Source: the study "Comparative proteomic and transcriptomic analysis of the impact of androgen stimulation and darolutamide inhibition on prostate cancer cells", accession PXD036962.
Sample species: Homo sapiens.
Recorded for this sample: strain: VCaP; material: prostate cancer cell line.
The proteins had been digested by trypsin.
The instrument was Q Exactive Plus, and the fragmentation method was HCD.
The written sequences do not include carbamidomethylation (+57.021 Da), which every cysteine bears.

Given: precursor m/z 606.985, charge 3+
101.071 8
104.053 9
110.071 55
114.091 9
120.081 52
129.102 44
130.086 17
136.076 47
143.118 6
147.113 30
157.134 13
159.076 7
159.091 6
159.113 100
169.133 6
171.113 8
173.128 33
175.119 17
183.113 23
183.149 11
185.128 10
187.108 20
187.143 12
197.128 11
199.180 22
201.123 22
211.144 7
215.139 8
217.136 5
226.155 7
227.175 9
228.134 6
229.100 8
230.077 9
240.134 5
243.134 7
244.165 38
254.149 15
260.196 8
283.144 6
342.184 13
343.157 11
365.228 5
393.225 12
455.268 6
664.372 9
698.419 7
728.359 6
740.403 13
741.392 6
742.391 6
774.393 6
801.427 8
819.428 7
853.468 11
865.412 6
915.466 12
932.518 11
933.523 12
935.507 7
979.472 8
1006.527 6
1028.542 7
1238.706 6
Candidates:
- LSALDNLLNHSSM(+15.99)FLK	high
Mods: oxidation on M13
Chemical formula: C80H131N21O25S
Source protein: Hypoxia up-regulated protein 1 (HYOU1, Q9Y4L1)
Protein positions: 822-837
Order not shown by the fragments: L1-S2, L4-L8, S11-F14
Peak labels:
110.071	imm. H
120.081	imm. F
129.102	y1-H2O
244.165	a3
173.128	a2
147.113	y1
183.113	b2-H2O
201.123	b2
130.086	y1-NH3
254.149	b3-H2O
915.466	y8-CH4SO
104.053	imm. M
260.196	y2
979.472	y8
801.427	y7-CH4SO
728.359	y6
865.412	y7
742.391	y13-CH4SO^2
774.393	y13^2